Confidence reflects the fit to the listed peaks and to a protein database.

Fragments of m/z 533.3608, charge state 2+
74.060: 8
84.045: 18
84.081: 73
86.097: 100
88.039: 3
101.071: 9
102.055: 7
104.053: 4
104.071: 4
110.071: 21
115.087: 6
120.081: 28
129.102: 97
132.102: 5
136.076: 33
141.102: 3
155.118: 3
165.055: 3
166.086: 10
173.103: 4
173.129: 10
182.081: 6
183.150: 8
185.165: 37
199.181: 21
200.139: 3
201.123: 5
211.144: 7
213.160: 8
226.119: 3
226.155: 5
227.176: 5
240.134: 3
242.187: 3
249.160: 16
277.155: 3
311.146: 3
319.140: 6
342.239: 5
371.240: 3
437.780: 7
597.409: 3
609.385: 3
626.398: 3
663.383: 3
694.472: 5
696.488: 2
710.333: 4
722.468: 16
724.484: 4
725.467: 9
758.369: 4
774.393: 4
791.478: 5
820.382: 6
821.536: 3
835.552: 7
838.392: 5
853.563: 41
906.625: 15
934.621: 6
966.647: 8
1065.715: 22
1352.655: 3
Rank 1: VIKQRVPIL
P(correct): 99%
Could also be: nothing close
Modified residues: none | Elemental formula: C50H92N14O11 | Calculated monoisotopic mass: 1064.7070 Da | Explained intensity: 48% | Backbone bonds with an ion: 7 of 8 | From protein: Eukaryotic translation initiation factor 4 gamma 3 (EIF4G3, O43432) | Protein's organism: Homo sapiens | Stretches of unproven order: R5-V6
Assignments:
imm Q-NH3: 84.05
imm K-NH3: 84.08
imm L/I: 86.10
imm Q: 101.07
y1+: 132.10
a2+: 185.17
b2+: 213.16
b4-H2O++: 226.16
y2-H2O+: 227.18
y3+: 342.24
y5+: 597.41
a6+: 696.49
b6+: 724.48
y6+: 725.47
b7+: 821.54
y7+: 853.56
a8+: 906.63
b8+: 934.62
y8+: 966.65
prec+: 1065.72

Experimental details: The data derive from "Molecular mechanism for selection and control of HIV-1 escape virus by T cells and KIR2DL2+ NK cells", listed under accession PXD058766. The study's record names Homo sapiens and Human immunodeficiency virus 1. Sample conditions: strain: CD4.221-C*12:02; material: B lymphoblastoid cells; treatment: HIV-1 NL4-3 PolV472A infection; genotype: virus Pol V472A mutant; time: 3 days post infection; extract: HLA class I peptides (W6/32 immunoprecipitation); fraction: even fraction pool. Note that the peptides were measured with no protease digestion. The measurements were made on Q Exactive HF.